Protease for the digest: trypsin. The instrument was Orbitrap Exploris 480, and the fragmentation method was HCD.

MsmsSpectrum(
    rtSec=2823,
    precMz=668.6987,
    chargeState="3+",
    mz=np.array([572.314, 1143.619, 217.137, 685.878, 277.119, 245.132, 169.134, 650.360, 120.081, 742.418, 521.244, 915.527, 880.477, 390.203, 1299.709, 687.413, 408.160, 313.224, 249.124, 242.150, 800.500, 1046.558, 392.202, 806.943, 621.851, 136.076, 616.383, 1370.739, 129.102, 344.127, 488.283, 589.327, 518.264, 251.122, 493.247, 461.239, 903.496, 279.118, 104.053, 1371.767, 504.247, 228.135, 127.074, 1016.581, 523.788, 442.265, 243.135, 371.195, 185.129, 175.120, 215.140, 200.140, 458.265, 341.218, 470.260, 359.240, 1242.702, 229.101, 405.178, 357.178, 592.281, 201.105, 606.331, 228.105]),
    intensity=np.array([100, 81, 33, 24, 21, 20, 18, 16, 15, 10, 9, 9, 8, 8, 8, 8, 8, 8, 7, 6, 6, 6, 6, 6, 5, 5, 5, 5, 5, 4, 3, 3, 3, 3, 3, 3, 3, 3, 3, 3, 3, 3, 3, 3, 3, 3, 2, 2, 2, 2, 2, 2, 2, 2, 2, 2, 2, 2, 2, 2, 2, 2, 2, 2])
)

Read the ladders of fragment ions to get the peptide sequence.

At charge 3+, a precursor m/z of 668.6987 gives a neutral mass of 2003.074 Da.

y series, read from the C-terminus, beginning at water plus a proton (19.018):
y1 175.120: +156.102 = R
y3 359.240: +184.120 = a gap, perhaps A + L/I
y4 488.283: +129.043 = E
y5 616.383: +128.100 = K
y6 687.413: +71.030 = A
y7 800.500: +113.087 = L/I
y8 915.527: +115.027 = D
y9 1046.558: +131.031 = M
y10 1143.619: +97.061 = P
y11 1242.702: +99.083 = V
y12 1299.709: +57.007 = G
y13 1370.739: +71.030 = A
How far from the last y ion to MH+? 633.34 = an unresolved gap

Start at 1.007 (a proton) and follow the b series from the N-terminus:
b2 245.132: +244.125 = a gap, perhaps F + P, or L/I + M
b3 392.202: +147.070 = F
b4 521.244: +129.042 = E

Between the cleavages of b 521.244 and y 1370.739, by the precursor mass: 113.11 = L/I

Combined: [gap 244.125]FELAGVPMDLAKE[gap 184.120]R. These steps give only the mass of each gap. Leu and Ile weigh the same, so both are written L.

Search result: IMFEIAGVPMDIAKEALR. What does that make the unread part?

IM accounts for the 244.125 gap (calc. 244.125).
AL accounts for the 184.120 gap (calc. 184.121).
Calculated mass 2003.058 Da; observed 2003.074 Da.

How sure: probable, 90%
Peak labels: [(104.05, "immonium M"), (120.08, "immonium F"), (175.12, "y1"), (185.13, "int(IA)"), (200.14, "int(AK)"), (201.11, "int(PM-CO)"), (215.14, "int(EI-CO)"), (217.14, "a2"), (228.14, "int(AGV)"), (229.10, "int(PM)"), (242.15, "int(IAG)"), (243.14, "int(EI)"), (245.13, "b2"), (249.12, "int(FE-CO)"), (251.12, "int(MF-CO)"), (277.12, "int(FE)"), (279.12, "int(MF)"), (313.22, "int(IAK)"), (341.22, "int(IAGV)"), (344.13, "int(PMD)"), (359.24, "y3"), (371.20, "int(EIAG)"), (390.20, "int(FEI)"), (392.20, "b3"), (408.16, "int(MFE)"), (442.27, "int(IAKE)"), (458.27, "y8²⁺"), (461.24, "int(FEIA)"), (488.28, "y4"), (493.25, "a4"), (521.24, "b4"), (523.79, "y9²⁺"), (572.31, "y10²⁺"), (616.38, "y5"), (621.85, "y11²⁺"), (650.36, "y12²⁺"), (685.88, "y13²⁺"), (687.41, "y6"), (742.42, "y14²⁺"), (800.50, "y7"), (806.94, "y15²⁺"), (880.48, "y16²⁺"), (915.53, "y8"), (1046.56, "y9"), (1143.62, "y10"), (1242.70, "y11"), (1299.71, "y12"), (1370.74, "y13")]